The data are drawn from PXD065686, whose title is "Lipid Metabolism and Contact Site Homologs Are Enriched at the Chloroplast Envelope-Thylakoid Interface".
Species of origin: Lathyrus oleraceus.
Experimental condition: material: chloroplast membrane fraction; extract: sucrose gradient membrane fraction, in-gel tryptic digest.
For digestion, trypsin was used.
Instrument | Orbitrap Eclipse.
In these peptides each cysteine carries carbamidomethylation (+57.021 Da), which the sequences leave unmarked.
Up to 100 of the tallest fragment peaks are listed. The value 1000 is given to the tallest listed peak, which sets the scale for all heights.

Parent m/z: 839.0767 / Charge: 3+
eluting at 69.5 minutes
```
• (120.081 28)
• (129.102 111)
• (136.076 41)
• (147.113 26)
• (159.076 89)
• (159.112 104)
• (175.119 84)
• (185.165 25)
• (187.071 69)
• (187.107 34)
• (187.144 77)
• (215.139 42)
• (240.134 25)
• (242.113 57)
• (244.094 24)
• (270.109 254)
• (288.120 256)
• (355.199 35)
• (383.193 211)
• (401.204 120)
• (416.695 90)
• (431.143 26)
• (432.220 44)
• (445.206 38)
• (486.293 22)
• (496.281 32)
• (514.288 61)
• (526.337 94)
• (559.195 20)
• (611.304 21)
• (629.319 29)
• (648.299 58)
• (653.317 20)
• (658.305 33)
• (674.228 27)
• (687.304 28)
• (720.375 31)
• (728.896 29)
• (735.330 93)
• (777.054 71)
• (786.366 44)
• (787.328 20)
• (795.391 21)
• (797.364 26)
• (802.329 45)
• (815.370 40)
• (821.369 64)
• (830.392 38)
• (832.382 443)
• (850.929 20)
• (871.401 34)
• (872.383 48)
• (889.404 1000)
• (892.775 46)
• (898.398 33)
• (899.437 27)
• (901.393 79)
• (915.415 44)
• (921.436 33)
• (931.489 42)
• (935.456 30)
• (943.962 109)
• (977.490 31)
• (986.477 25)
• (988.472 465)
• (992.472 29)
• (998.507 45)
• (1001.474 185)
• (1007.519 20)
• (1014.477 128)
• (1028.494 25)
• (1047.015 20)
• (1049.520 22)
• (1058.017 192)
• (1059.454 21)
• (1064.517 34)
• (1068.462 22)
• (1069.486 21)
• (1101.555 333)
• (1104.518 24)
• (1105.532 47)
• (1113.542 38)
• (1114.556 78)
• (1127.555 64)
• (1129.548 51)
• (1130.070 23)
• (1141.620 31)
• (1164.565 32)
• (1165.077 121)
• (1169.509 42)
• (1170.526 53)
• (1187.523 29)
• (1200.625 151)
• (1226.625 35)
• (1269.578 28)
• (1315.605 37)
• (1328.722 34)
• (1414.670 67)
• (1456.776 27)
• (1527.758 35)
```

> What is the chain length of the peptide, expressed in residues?
It contains 23 residues.

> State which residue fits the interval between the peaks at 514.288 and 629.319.
The difference is 115.031, which corresponds to aspartate (D), residue mass 115.027.

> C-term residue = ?
R (arginine).

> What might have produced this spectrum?
DATLLDGEEDQKVLVGPSSEQER 0.99

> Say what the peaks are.
159.076  a2+
175.119  y1+
187.071  b2+
187.144  internal TL-CO
215.139  internal TL
242.113  internal GPS
244.094  internal DQ
270.109  b3-H2O+
288.120  b3+
383.193  b4-H2O+
401.204  b4+
416.695  y7++
431.143  internal DGEE
432.220  y3+
445.206  y8++
486.293  a5+
496.281  b5-H2O+
514.288  b5+
611.304  b6-H2O+
629.319  b6+
648.299  y5+
658.305  b12++
720.375  y13-NH3++
728.896  y13++
735.330  y6+
777.054  y21+++
797.364  b8-H2O+
832.382  y7+
850.929  y15++
871.401  y8-H2O+
872.383  y8-NH3+
889.404  y8+
935.456  y17-NH3++
943.962  y17++
988.472  y9+
992.472  y18-H2O++
1001.474  y18++
1058.017  y19++
1059.454  b10+
1101.555  y10+
1114.556  y20++
1165.077  y21++
1169.509  b11-H2O+
1200.625  y11+
1315.605  b12+
1328.722  y12+
1414.670  b13+
1456.776  y13+
1527.758  b14+